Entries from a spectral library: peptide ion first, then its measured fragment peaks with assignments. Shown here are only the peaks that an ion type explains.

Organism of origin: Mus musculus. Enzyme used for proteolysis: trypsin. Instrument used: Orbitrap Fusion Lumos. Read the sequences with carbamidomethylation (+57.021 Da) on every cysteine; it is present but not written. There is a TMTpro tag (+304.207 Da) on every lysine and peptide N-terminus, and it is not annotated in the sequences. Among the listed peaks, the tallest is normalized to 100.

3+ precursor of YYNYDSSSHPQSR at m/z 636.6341
<pre>
110.072 (I=57) Imm-H;
136.076 (I=100) Imm-Y;
175.120 (I=8) y1;
226.121 (I=16) internal-PQ;
305.217 (I=14) tag ion;
440.285 (I=15) a1;
468.278 (I=45) b1;
470.236 (I=11) y4-NH3;
487.263 (I=60) y4;
573.263 (I=6) y10-H2O++;
603.358 (I=5) a2;
624.323 (I=10) y5;
631.339 (I=27) b2;
717.399 (I=7) a3;
745.388 (I=38) b3;
780.365 (I=5) y7-H2O;
798.382 (I=8) y7;
885.423 (I=18) y8;
1000.454 (I=9) y9
</pre>
Confidence: 99%

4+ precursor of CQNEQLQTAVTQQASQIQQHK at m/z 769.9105
<pre>
101.072 (I=53) Imm-Q;
102.056 (I=17) Imm-E;
110.072 (I=46) Imm-H;
212.104 (I=21) internal-QT-H2O;
216.100 (I=17) internal-SQ;
230.115 (I=34) internal-QT;
305.216 (I=34) tag ion;
451.324 (I=100) y1;
465.250 (I=86) b1;
586.840 (I=14) y7++;
588.382 (I=75) y2;
593.300 (I=61) b2;
622.356 (I=31) y8++;
699.409 (I=38) y3-NH3;
707.354 (I=53) b3;
716.433 (I=21) y3;
741.916 (I=15) y10-NH3++;
827.475 (I=24) y4-NH3;
836.397 (I=71) b4;
844.500 (I=41) y4;
936.464 (I=17) a5;
957.592 (I=19) y5;
964.454 (I=92) b5;
1077.546 (I=34) b6;
1172.681 (I=30) y7
</pre>
Confidence: 99%

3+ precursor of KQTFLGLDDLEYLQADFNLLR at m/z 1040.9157
<pre>
120.082 (I=12) Imm-F;
136.077 (I=8) Imm-Y;
175.120 (I=32) y1;
369.263 (I=14) b1++;
483.814 (I=26) b3++;
515.338 (I=10) y4;
557.352 (I=37) b4++;
613.897 (I=26) b5++;
642.404 (I=32) b6++;
662.400 (I=100) y5;
698.954 (I=11) b7++;
756.465 (I=16) b8++;
777.433 (I=13) y6;
813.976 (I=75) b9++;
848.462 (I=25) y7;
870.523 (I=16) b10++;
935.041 (I=26) b11++;
959.518 (I=14) y8-NH3;
966.631 (I=9) b3;
976.535 (I=28) y8;
1089.611 (I=32) y9;
1252.684 (I=36) y10;
1381.733 (I=25) y11;
1494.782 (I=15) y12;
1609.826 (I=18) y13
</pre>
Confidence: 99%

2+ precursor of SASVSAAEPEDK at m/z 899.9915
<pre>
392.249 (I=24) b1;
451.325 (I=58) y1;
463.289 (I=17) b2;
550.316 (I=45) b3;
566.355 (I=24) y2;
621.393 (I=16) a4;
649.386 (I=31) b4;
736.418 (I=39) b5;
792.448 (I=100) y4;
807.455 (I=25) b6;
878.502 (I=30) b7;
1007.541 (I=43) b8
</pre>
Confidence: 99%

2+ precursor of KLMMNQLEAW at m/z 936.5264
<pre>
101.071 (I=7) Imm-Q;
159.094 (I=8) Imm-W;
205.099 (I=20) y1;
276.137 (I=8) y2;
305.216 (I=17) tag ion;
613.869 (I=58) b5++;
677.897 (I=100) b6++;
734.443 (I=21) b7++;
737.521 (I=15) b1;
798.967 (I=17) b8++;
834.488 (I=8) b9++;
850.611 (I=8) b2;
981.646 (I=13) b3;
1226.739 (I=11) b5
</pre>
Confidence: 99%